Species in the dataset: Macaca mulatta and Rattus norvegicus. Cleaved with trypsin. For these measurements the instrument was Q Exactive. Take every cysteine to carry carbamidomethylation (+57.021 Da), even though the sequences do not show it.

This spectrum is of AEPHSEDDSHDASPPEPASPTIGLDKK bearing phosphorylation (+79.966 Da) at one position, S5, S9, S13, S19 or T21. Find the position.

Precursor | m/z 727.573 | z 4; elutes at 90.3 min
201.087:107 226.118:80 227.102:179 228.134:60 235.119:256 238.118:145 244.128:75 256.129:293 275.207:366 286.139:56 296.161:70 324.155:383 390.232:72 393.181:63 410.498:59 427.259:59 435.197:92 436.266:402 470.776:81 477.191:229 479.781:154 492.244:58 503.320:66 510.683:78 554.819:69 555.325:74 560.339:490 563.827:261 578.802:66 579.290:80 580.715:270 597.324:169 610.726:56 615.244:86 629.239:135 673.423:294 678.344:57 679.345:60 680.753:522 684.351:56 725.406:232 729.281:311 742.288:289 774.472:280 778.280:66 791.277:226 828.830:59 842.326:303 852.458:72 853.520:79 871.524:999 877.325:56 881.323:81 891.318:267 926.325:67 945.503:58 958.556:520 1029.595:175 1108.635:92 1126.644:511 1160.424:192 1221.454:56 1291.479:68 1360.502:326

The site is S13, and the peptide is written AEPHSEDDSHDAS(ph)PPEPASPTIGLDKK. The site that agrees with b11++ at 610.726 and b12+ at 1291.479 is S13 and not S9. The assignment to S13 agrees with b16++ at 891.318, y9+ at 958.556 and y11+ at 1126.644, while the assignment to S19 does not. b11++ at 610.726, b8+ at 881.323 and b12+ at 1291.479 can be matched with the modification on S13, but not with it on S5.

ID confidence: very high, 98%
Ion assignments: {"y2+": 275.207, "y3+": 390.232, "y4+": 503.320, "y5+": 560.339, "y6+": 673.423, "y7+": 774.472, "y8+": 871.524, "y8++": 436.266, "y9+": 958.556, "y9++": 479.781, "y10+": 1029.595, "y11+": 1126.644, "y11++": 563.827, "y14++": 725.406, "b2+": 201.087, "b4+": 435.197, "b8+": 881.323, "b11++": 610.726, "b12+": 1291.479, "b16++": 891.318, "y8-H2O+": 853.520, "y8-H2O++": 427.259, "y9-H2O++": 470.776, "y11-H2O+": 1108.635, "y11-H2O++": 554.819, "b13-H3PO4+": 1360.502, "b13-H3PO4++": 680.753, "b14-H3PO4++": 729.281, "b16-H3PO4++": 842.326, "internal-EP": 227.102, "internal-PH": 235.119, "internal-PAS-H2O": 238.118, "internal-DK": 244.128, "internal-PAS": 256.129, "internal-SPT": 286.139, "internal-PPE": 324.155, "internal-PPEPA": 492.244, "internal-PTIGLD": 597.324, "y11-H2O++ isotope": 555.325}